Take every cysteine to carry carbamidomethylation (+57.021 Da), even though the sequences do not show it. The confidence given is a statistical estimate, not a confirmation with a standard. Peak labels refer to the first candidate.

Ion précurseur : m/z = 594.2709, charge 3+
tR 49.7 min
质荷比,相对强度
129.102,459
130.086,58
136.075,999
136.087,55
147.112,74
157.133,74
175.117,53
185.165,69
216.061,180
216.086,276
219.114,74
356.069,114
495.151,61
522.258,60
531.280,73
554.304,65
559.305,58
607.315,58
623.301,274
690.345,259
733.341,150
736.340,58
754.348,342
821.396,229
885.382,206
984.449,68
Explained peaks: 147.11 (y1 +K); 522.26 (y4 +DM[+15.9949]L); 623.30 (y5 +T); 754.35 (y6 +M); 885.38 (y7 +M); 733.34 (b7); 129.10 (y1-H2O); 130.09 (y1-NH3); 559.31 (y5-CH4SO); 690.35 (y6-CH4SO); 736.34 (y6-H2O); 984.45 (y8-CH4SO); 136.08 (Imm-Y)
Putative peptide: AMKETTAYMMTDM[+15.9949]LK [90%]
Elemental formula: C74H125N17O25S4
Precursor mass error: -0.4 ppm
Explained intensity: 69%
Cleavages seen: 6 of 14
From protein: Penicillin-binding protein PBP1A (pbp1a, A0AAX1K0V0)
Protein positions: 552-566
Taxon: Streptococcus mutans
Residues whose order the peaks leave open: A1-A7, D12-L14

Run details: The sample was sourced from Streptococcus mutans serotype C. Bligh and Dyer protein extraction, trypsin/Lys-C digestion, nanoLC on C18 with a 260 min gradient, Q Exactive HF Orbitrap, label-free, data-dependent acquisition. The sample: material: cytoplasmic membrane; medium: Terleckyj defined medium; genotype: srtA deletion. The proteins underwent trypsin digestion. Instrument for these spectra: Q Exactive HF.